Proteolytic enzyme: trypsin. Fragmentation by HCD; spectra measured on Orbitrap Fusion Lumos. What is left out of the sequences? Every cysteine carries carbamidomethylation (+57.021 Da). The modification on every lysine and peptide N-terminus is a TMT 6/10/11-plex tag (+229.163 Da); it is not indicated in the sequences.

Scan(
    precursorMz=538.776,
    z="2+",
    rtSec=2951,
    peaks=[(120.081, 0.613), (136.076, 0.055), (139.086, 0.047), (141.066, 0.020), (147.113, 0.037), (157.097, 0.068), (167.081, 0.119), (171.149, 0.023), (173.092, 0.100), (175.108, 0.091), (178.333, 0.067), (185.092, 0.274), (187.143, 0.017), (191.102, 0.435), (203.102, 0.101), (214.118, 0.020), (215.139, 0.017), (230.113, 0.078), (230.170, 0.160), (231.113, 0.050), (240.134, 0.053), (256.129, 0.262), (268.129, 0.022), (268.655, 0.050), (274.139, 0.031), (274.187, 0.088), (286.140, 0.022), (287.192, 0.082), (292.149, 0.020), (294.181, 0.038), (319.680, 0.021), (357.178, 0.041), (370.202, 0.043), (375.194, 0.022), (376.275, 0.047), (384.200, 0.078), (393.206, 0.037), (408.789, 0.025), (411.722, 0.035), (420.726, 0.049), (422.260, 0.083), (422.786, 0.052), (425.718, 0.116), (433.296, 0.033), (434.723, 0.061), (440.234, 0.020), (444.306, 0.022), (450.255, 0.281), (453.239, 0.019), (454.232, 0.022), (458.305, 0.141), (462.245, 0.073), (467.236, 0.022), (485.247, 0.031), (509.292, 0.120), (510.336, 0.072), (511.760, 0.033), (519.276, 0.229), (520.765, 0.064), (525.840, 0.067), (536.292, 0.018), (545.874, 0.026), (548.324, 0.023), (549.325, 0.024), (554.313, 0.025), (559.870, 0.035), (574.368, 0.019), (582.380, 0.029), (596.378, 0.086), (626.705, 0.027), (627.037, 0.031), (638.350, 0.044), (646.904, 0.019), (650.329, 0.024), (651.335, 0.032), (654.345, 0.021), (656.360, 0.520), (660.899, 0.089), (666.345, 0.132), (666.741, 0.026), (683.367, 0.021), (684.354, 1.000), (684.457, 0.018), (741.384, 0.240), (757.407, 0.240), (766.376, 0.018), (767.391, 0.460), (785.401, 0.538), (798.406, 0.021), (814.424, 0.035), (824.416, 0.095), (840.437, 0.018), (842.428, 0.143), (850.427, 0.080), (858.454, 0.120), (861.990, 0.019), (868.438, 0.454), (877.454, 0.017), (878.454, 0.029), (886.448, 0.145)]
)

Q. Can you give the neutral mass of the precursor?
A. First m/z − 1.00728, then × 2: 1075.537 Da.

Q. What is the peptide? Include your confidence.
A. GYSFTTTA
How sure: 0.95

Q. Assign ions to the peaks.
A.
| m/z | ion |
|---|---|
| 120.081 | F immonium |
| 136.076 | Y immonium |
| 173.092 | y2-H2O |
| 175.108 | int TT-CO |
| 185.092 | int TT-H2O |
| 191.102 | y2 |
| 203.102 | int TT |
| 230.170 | tag ion |
| 274.139 | y3-H2O |
| 287.192 | b1 |
| 292.149 | y3 |
| 422.260 | a2 |
| 450.255 | b2 |
| 509.292 | a3 |
| 519.276 | b3-H2O |
| 656.360 | a4 |
| 666.345 | b4-H2O |
| 684.354 | b4 |
| 757.407 | a5 |
| 767.391 | b5-H2O |
| 785.401 | b5 |
| 858.454 | a6 |
| 868.438 | b6-H2O |
| 886.448 | b6 |

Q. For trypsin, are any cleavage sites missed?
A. Zero missed sites.

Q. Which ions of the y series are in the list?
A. y2 and y3.